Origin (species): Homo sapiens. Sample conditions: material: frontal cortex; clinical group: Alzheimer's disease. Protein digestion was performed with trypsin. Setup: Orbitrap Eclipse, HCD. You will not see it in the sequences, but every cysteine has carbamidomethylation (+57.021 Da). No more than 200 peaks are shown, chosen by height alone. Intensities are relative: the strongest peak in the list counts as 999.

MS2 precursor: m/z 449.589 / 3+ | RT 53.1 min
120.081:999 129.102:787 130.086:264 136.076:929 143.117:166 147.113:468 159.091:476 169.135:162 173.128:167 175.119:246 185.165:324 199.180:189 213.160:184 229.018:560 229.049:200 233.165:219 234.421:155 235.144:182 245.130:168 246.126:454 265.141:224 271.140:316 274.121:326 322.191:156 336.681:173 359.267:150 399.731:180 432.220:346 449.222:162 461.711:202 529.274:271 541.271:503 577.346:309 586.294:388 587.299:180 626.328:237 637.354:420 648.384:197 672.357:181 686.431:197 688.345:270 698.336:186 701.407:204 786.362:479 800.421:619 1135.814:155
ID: AHLLAAALGPAGER (secure)
Chemical formula: C59H99N19O17; Calculated monoisotopic mass: 1345.7466 Da; Explained intensity: 16%; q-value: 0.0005; Species: Homo sapiens; Neutral mass: 1345.745 Da; Stretches of unproven order: A1-L3, L4-A6, A11-E13
Fragment matches:
| m/z | ion |
|---|---|
| 175.119 | y(1) |
| 265.141 | y(5)++ |
| 322.191 | b(3) |
| 432.220 | y(4) |
| 529.274 | y(5) |
| 577.346 | b(6) |
| 586.294 | y(6) |
| 587.299 | y(6) 13C |
| 648.384 | b(7) |